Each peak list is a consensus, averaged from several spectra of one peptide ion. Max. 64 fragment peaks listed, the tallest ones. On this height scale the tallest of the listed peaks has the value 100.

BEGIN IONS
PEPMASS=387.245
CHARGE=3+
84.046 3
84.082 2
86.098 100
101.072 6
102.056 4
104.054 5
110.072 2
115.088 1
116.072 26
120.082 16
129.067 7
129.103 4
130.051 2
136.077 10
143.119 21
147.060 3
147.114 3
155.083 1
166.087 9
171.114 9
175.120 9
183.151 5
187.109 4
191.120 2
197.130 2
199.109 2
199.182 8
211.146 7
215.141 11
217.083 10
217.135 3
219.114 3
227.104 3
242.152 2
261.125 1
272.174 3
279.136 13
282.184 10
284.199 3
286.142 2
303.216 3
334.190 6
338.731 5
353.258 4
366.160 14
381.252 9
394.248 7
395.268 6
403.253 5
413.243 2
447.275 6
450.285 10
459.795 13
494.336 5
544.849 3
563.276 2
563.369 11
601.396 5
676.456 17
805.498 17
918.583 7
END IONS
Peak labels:
175.12,y(1) +R
303.22,y(2) +K
450.29,y(3) +F
563.37,y(4) +L
676.46,y(5) +L
338.73,y(5)^2
805.50,y(6) +E
403.25,y(6)^2
918.58,y(7) +I
459.80,y(7)^2
544.85,y(9)^2 +GI
129.07,b(2) +AG
242.15,b(3) +I
217.14,y(3)-NH3^2
394.25,y(6)-H2O^2
101.07,a(2)
143.12,internal-GI-CO
171.11,internal-GI
284.20,internal-GII
413.24,internal-GIIE
84.05,immonium E-H2O
84.08,immonium K-NH3
86.10,immonium L/I
102.06,immonium E
120.08,immonium F
Leading candidate: AGIIELLFKR, probability 0.99
Modifications: none
Formula: C55H94N14O13
Monoisotopic mass: 1158.7125 Da
Explained intensity: 58%
Bonds covered: 9 of 9
Protein's organism: Escherichia coli
Order not shown by the fragments: none

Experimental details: Derived from Escherichia coli. Fragmented by HCD.